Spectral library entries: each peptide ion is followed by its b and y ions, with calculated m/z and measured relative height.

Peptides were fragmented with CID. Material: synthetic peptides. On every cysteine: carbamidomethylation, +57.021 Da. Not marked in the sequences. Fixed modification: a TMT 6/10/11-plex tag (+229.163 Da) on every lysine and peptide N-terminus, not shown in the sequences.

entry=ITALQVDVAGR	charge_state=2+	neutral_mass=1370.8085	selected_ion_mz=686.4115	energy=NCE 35
232.1404 | 10 (y2)
303.1775 | 30 (y3)
343.2543 | 270 (b1)
402.2459 | 969 (y4)
444.3019 | 120 (b2)
515.3391 | 200 (b3)
517.2729 | 80 (y5)
616.3413 | 60 (y6)
628.4232 | 240 (b4)
744.3999 | 130 (y7)
756.4817 | 200 (b5)
855.5501 | 130 (b6)
857.4839 | 150 (y8)
928.5211 | 180 (y9)
970.5771 | 999 (b7)
1029.5687 | 639 (y10)
1069.6455 | 90 (b8)
1140.6826 | 60 (b9)
1197.7041 | 70 (b10)

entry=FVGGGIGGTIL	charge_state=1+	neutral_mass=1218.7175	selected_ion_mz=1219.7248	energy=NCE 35
377.2386 | 90 (b1)
476.3070 | 200 (b2)
533.3285 | 100 (b3)
590.3500 | 140 (b4)
647.3714 | 350 (b5)
744.4250 | 40 (y9)
760.4555 | 430 (b6)
817.4769 | 280 (b7)
843.4935 | 40 (y10)
874.4984 | 280 (b8)
975.5461 | 999 (b9)
1088.6301 | 899 (b10)

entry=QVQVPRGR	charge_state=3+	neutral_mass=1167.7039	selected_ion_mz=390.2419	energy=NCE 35
116.5738 | 42 (y2²⁺)
175.1190 | 446 (y1)
232.1404 | 128 (y2)
243.1508 | 213 (y4²⁺)
292.6850 | 255 (y5²⁺)
356.7143 | 191 (y6²⁺)
358.2288 | 659 (b1)
406.2485 | 383 (y7²⁺)
457.2972 | 829 (b2)
469.2927 | 531 (b6²⁺)
485.2943 | 446 (y4)
497.8034 | 553 (b7²⁺)
584.3627 | 128 (y5)
585.3558 | 999 (b3)
684.4242 | 149 (b4)
712.4213 | 21 (y6)
811.4897 | 21 (y7)

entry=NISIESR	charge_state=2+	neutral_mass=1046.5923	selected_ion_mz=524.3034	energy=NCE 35
175.1190 | 40 (y1)
262.1510 | 659 (y2)
344.2131 | 90 (b1)
457.2972 | 90 (b2)
504.2776 | 20 (y4)
544.3292 | 120 (b3)
591.3097 | 80 (y5)
657.4133 | 160 (b4)
704.3937 | 80 (y6)
786.4559 | 999 (b5)
873.4879 | 80 (b6)

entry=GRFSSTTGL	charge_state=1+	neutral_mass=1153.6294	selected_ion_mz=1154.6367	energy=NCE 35
443.2928 | 420 (b2)
565.2828 | 10 (y6)
590.3612 | 140 (b3)
677.3932 | 150 (b4)
712.3512 | 30 (y7)
764.4252 | 110 (b5)
865.4730 | 120 (b6)
868.4523 | 210 (y8)
966.5206 | 210 (b7)
1023.5421 | 999 (b8)

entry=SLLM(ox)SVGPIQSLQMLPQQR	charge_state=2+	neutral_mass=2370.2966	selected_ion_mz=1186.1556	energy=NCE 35
430.2863 | 200 (b2)
528.2889 | 899 (y4)
543.3704 | 400 (b3)
641.3729 | 200 (y5)
690.4058 | 100 (b4)
772.4134 | 200 (y6)
777.4378 | 200 (b5)
876.5062 | 300 (b6)
900.4720 | 200 (y7)
933.5276 | 200 (b7)
1013.5561 | 100 (y8)
1100.5881 | 200 (y9)
1143.6646 | 200 (b9)
1228.6466 | 200 (y10)
1438.7834 | 400 (y12)
1495.8049 | 999 (y13)
1594.8734 | 200 (y14)
1681.9054 | 200 (y15)
1730.9382 | 100 (b14)
1828.9408 | 100 (y16)
1844.0223 | 400 (b15)

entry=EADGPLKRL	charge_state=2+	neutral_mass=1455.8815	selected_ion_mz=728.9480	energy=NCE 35
430.2499 | 80 (b2)
456.8132 | 450 (y6²⁺)
514.3267 | 60 (y7²⁺)
545.2769 | 999 (b3)
585.3502 | 20 (b7²⁺)
602.2983 | 20 (b4)
645.4609 | 20 (y3)
663.4007 | 280 (b8²⁺)
699.3511 | 90 (b5)
758.5450 | 20 (y4)
855.5977 | 20 (y5)
912.6192 | 899 (y6)
1027.6461 | 50 (y7)
1169.6930 | 10 (b7)

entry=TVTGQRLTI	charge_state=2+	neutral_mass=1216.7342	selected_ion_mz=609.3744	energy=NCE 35
233.1496 | 95 (y2)
331.2179 | 285 (b1)
430.2863 | 333 (b2)
436.7612 | 999 (b6²⁺)
493.3032 | 190 (b7²⁺)
502.3347 | 143 (y4)
531.3340 | 571 (b3)
543.8271 | 428 (b8²⁺)
588.3555 | 761 (b4)
687.4148 | 190 (y6)
716.4140 | 285 (b5)
788.4625 | 428 (y7)
887.5309 | 428 (y8)

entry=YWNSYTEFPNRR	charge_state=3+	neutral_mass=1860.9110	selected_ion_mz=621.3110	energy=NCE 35
175.1190 | 30 (y1)
223.1351 | 20 (y3²⁺)
271.6615 | 150 (y4²⁺)
331.2201 | 30 (y2)
345.1957 | 999 (y5²⁺)
393.2336 | 100 (b1)
409.7170 | 60 (y6²⁺)
445.2630 | 30 (y3)
460.2408 | 130 (y7²⁺)
541.7725 | 20 (y8²⁺)
542.3157 | 210 (y4)
579.3129 | 160 (b2)
585.2885 | 410 (y9²⁺)
642.3100 | 70 (y10²⁺)
689.3842 | 110 (y5)
693.3558 | 220 (b3)
735.3497 | 270 (y11²⁺)
780.3878 | 430 (b4)
818.4268 | 80 (y6)
844.4069 | 619 (b11²⁺)
919.4744 | 40 (y7)
943.4511 | 160 (b5)
1044.4988 | 80 (b6)
1082.5377 | 20 (y8)
1173.5414 | 270 (b7)
1320.6099 | 40 (b8)
1531.7056 | 20 (b10)

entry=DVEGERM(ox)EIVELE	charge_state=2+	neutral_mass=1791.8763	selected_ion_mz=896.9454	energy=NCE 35
345.1971 | 197 (b1)
390.1871 | 12 (y3)
444.2656 | 99 (b2)
458.2403 | 49 (b6²⁺)
489.2555 | 25 (y4)
573.3082 | 247 (b3)
582.2843 | 25 (y9²⁺)
596.2793 | 160 (b8²⁺)
602.3396 | 12 (y5)
630.3297 | 37 (b4)
652.8214 | 197 (b9²⁺)
702.3555 | 308 (b10²⁺)
731.3821 | 37 (y6)
759.3722 | 222 (b5)
766.8768 | 999 (b11²⁺)
823.4189 | 925 (b12²⁺)
878.4175 | 62 (y7)
915.4733 | 49 (b6)
1034.5187 | 86 (y8)
1163.5613 | 12 (y9)
1191.5513 | 37 (b8)
1220.5828 | 123 (y10)
1304.6354 | 49 (b9)
1349.6254 | 37 (y11)
1403.7039 | 62 (b10)
1448.6937 | 99 (y12)
1532.7463 | 25 (b11)

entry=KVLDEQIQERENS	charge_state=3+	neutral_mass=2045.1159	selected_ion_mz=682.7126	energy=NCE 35
294.2177 | 100 (b1²⁺)
343.7519 | 120 (b2²⁺)
400.2939 | 140 (b3²⁺)
457.8074 | 999 (b4²⁺)
505.2365 | 110 (y4)
522.3287 | 300 (b5²⁺)
566.7651 | 210 (y9²⁺)
586.3580 | 619 (b6²⁺)
587.4281 | 80 (b1)
624.2786 | 10 (y10²⁺)
634.2791 | 80 (y5)
642.9000 | 310 (b7²⁺)
686.4965 | 10 (b2)
706.9293 | 210 (b8²⁺)
762.3376 | 160 (y6)
771.4506 | 220 (b9²⁺)
799.5806 | 20 (b3)
875.4218 | 130 (y7)
914.0225 | 40 (b11²⁺)
914.6075 | 100 (b4)
971.0439 | 20 (b12²⁺)
1003.4803 | 90 (y8)
1043.6501 | 20 (b5)
1132.5229 | 290 (y9)
1171.7087 | 20 (b6)
1247.5498 | 60 (y10)
1284.7927 | 20 (b7)
1360.6339 | 30 (y11)
1459.7023 | 10 (y12)